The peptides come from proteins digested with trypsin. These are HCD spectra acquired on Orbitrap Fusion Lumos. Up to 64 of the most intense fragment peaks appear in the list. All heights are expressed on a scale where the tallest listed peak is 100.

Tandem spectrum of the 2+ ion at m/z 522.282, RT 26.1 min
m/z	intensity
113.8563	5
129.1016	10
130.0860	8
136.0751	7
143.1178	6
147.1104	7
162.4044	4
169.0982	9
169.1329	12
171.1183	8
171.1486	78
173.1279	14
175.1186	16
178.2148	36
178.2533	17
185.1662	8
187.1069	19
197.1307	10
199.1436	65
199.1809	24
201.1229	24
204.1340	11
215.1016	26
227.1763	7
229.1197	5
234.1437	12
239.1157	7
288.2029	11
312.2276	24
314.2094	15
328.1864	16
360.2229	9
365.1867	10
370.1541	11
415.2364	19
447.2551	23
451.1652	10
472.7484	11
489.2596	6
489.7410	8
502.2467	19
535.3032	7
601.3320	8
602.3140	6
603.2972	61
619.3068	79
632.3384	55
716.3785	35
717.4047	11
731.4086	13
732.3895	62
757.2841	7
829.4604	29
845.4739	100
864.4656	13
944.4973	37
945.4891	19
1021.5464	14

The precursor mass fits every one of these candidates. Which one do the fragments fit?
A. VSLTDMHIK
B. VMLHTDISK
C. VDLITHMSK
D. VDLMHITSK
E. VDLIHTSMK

Selected: C, VDLITHMSK. b and y ions matched: 4 for A, 4 for B, 12 for C, 9 for D and 10 for E.

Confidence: 0.99
Peak assignments: {"y5": 603.2972, "y8": 944.4973, "y6": 716.3785, "y7": 829.4604, "b2": 215.1016, "a2": 187.1069, "y4": 502.2467, "y7^2": 415.2364, "b3": 328.1864, "y2": 234.1437, "int THM": 370.1541, "y8^2": 472.7484, "y1-H2O": 129.1016, "y3": 365.1867, "y1-NH3": 130.0860, "y1": 147.1104}